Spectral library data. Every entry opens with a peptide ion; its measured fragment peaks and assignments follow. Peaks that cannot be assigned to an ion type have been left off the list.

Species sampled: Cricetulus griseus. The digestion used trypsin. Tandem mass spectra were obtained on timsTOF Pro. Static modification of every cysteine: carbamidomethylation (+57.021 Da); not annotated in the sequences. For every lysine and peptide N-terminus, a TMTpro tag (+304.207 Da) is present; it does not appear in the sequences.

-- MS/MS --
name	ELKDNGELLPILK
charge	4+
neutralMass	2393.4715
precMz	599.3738
     m/z (Th)  Relative (%)    assignment
     1507.862            41            b8
     1394.764           100            b7
     1366.786            21            a7
     1094.683            49            b4
      979.646            23            b3
      774.538            43            y4
      688.890             5      b7-H2O^2
      633.366            11          b6^2
      604.858             4          b5^2
      564.403            44            y2
      451.318            34            y1
      434.256            14            b1
Assignment confidence: 0.99